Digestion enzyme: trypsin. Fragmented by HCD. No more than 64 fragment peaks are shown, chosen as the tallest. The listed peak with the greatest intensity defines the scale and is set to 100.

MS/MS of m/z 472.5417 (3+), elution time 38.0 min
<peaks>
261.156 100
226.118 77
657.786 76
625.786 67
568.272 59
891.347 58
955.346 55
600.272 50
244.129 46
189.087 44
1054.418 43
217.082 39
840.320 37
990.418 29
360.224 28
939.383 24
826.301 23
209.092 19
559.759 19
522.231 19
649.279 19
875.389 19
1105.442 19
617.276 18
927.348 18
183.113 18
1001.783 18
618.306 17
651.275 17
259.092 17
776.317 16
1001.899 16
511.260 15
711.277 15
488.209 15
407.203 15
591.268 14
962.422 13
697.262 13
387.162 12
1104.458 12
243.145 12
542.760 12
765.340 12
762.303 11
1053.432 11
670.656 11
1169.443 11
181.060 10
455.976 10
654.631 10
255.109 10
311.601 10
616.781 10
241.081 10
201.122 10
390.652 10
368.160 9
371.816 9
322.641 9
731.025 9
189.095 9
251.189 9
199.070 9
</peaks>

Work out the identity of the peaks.
261.156	y2
657.786	y10^2+
625.786	y10-CH4SO^2+
568.272	y9-CH4SO^2+
600.272	y9^2+
244.129	y2-NH3
189.087	a2
217.082	b2
360.224	y3
649.279	y10-NH3^2+
927.348	b7
618.306	y5
651.275	b5
488.209	b4
591.268	y9-H2O^2+
387.162	int DDR
243.145	y2-H2O
542.760	y8^2+
765.340	y6
390.652	b6-H2O^2+
199.070	b2-H2O

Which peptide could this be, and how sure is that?
TDDRYM[+15.9949]EEVNK
Confidence in the match: 99%

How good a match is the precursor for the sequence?
The m/z should be 472.5418 in theory, so the error is -0.1 ppm.